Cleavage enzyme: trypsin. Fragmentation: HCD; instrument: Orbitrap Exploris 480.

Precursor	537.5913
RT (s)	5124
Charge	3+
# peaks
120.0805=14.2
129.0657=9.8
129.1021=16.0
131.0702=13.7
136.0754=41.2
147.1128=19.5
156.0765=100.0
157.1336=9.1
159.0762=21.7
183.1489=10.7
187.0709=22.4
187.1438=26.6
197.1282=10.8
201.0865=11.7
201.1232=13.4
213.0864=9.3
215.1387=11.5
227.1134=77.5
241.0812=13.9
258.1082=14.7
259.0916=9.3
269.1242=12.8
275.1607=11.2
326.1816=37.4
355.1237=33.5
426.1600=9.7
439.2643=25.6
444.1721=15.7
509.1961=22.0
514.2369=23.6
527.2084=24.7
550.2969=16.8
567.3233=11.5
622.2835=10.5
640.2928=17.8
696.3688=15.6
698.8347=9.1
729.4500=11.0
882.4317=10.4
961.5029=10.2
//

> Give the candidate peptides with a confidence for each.
- EENATLADAEQIVAH 99%

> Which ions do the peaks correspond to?
m/z 156.0765: y(1)
m/z 227.1134: y(2)
m/z 326.1816: y(3)
m/z 439.2643: y(4)
m/z 567.3233: y(5)
m/z 696.3688: y(6)
m/z 882.4317: y(8)
m/z 259.0916: b(2)
m/z 444.1721: b(4)
m/z 550.2969: y(5)-NH3
m/z 241.0812: b(2)-H2O
m/z 355.1237: b(3)-H2O
m/z 426.1600: b(4)-H2O
m/z 527.2084: b(5)-H2O
m/z 640.2928: b(6)-H2O
m/z 159.0762: internal AD-CO
m/z 187.0709: internal AD
m/z 187.1438: internal TL-CO
m/z 197.1282: internal TL-H2O
m/z 201.0865: internal AE
m/z 215.1387: internal TL
m/z 258.1082: internal EQ

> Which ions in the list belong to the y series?
y1, y2, y3, y4, y5, y6 and y8.

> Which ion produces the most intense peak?
The signal at m/z 156.0765 is annotated y(1): the last residue (H), charge 1+.